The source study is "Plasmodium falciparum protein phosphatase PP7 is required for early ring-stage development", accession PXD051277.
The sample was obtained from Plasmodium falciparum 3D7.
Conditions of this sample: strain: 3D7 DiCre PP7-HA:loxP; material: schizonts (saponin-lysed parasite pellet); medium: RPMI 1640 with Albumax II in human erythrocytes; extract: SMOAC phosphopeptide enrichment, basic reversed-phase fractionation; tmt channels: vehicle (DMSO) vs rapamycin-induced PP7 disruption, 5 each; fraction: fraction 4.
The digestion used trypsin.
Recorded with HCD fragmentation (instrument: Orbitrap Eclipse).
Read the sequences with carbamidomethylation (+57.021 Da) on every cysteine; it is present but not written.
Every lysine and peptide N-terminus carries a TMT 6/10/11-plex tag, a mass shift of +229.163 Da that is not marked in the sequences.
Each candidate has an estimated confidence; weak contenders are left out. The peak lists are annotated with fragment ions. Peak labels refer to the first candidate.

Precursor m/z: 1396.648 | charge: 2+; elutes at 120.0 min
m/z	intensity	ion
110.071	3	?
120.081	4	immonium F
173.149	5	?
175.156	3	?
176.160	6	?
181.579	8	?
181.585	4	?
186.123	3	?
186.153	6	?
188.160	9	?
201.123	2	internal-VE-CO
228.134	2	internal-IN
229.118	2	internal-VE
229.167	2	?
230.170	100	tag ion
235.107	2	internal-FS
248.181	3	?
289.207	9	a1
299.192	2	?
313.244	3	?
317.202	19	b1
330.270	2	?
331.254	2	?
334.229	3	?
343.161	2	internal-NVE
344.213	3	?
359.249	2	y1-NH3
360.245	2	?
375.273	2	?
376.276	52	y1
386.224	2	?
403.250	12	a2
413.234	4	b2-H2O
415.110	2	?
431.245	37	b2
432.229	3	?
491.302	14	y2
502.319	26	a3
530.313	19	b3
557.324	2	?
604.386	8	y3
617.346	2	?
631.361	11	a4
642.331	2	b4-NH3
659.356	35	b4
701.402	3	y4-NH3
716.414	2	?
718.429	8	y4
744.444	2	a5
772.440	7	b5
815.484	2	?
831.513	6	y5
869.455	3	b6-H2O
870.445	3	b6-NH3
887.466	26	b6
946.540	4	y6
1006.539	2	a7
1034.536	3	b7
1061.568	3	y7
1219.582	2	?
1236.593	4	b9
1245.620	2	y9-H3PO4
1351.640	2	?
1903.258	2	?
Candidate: SNVELDFSDNVS[+79.9663]DDDINIDK (firm)
Modified residues: phosphorylation on S12
Formula: C109[13C]8H185N26[15N]2O48P
Monoisotopic mass: 2791.2843 Da
Cleavages seen: 15 of 19
From protein: Rhoptry protein (PF3D7_1466900, Q8IKG8)
Residues: 12-31